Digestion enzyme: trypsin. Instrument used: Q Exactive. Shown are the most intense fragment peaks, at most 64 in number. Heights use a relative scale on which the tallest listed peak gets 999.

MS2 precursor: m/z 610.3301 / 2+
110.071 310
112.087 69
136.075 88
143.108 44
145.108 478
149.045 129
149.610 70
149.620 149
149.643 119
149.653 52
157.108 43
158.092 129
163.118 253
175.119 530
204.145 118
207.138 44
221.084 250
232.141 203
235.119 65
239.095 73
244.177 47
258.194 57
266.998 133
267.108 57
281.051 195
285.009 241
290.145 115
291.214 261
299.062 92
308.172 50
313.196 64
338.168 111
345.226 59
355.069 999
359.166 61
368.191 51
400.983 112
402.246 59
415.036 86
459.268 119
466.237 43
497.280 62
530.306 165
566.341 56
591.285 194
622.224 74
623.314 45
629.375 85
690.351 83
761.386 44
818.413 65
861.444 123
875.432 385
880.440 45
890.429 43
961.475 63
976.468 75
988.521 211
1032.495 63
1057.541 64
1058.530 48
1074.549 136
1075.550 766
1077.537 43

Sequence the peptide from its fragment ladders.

A neutral mass of 1218.646 Da follows from the precursor at m/z 610.3301 with charge 2+.

y ladder (C-terminus first), start = water + proton (19.018):
y1 175.119: +156.101 = R
y? 591.285: +416.166 = an unassigned stretch
y? 690.351: +99.066 = V
y? 761.386: +71.035 = A
y? 818.413: +57.027 = G
y? 875.432: +57.019 = G
The last y ion falls 344.22 short of MH+, which corresponds to a gap (could be L/I + S, or T + V, after taking off the terminal +144.10, in either order)

b ladder, read from the N-terminal end, beginning with a proton (1.007):
b1 232.141: +231.134 = S with the terminal +144.10
b2 345.226: +113.085 = L/I
b3 402.246: +57.020 = G
b4 459.268: +57.022 = G
b5 530.306: +71.038 = A
b6 629.375: +99.069 = V
b? 988.521: +359.146 = an unassigned stretch
Last b ion to whole peptide (MH+, less water): 213.12 = a gap (could be G + R, or N + V, in either order)

Between the cleavages of b 988.521 and y 175.119, by the precursor mass: 57.02 = G

Together the steps give [iTRAQ4plex]-SLGGAV<gap 359.146>GR, with each open stretch written as its mass. Mass does not tell L from I, so L stands for either.

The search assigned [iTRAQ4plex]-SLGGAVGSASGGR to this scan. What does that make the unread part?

GSASG weighs 359.144, for the gap of 359.146.
Its calculated mass is 1218.644 Da, and the precursor gives 1218.646.

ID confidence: very strong, 99%
Fragment ions:
- y1, 175.12
- y7, 591.29
- y8, 690.35
- y9, 761.39
- y10, 818.41
- y11, 875.43
- b1, 232.14
- b2, 345.23
- b3, 402.25
- b4, 459.27
- b5, 530.31
- b6, 629.38
- b11, 988.52
- y1-H2O, 157.11
- y1-NH3, 158.09
- y4-NH3, 359.17
- a1, 204.15
- Imm-R-NH3, 112.09
- cleaved tag, 145.11